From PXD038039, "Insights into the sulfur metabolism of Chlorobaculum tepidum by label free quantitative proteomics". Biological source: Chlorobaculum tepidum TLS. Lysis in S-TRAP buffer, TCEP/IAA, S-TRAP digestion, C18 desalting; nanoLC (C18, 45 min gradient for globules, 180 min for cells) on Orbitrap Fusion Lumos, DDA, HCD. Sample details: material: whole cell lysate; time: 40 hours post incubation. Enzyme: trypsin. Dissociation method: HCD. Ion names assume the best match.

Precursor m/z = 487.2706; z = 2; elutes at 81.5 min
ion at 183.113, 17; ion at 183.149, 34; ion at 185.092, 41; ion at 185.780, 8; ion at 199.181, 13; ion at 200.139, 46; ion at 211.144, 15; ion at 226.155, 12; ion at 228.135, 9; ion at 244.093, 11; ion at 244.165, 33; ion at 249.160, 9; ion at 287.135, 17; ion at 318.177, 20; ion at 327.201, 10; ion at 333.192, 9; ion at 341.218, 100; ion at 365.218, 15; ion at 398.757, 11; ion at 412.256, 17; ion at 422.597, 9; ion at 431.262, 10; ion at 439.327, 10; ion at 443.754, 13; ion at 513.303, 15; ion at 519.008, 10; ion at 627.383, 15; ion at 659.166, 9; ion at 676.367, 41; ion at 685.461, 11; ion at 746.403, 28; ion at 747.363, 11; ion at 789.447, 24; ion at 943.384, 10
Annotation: 183.149 [PL-CO internal] | 185.092 [b(2)] | 211.144 [PL internal] | 226.155 [y(2)-H2O] | 244.165 [y(2)] | 341.218 [y(3)] | 412.256 [y(4)] | 443.754 [y(8)++] | 513.303 [y(5)] | 676.367 [y(6)] | 789.447 [y(7)]
Candidate sequences:
#1 SPLYTAPPK (99%)
PTMs: none
Elemental formula: C46H72N10O13
Calculated monoisotopic mass: 972.5280 Da
Mass error: -1.4 ppm
Intensity explained: 52%
Backbone bonds with an ion: 7 of 8
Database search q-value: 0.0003
Protein: AcrB/AcrD/AcrF family protein (CT2047, Q8KAV4)
Protein positions: 881-889
Precursor neutral mass: 972.527 Da
Peptide ends: one end was not made by the enzyme
Order taken from the database: P8-K9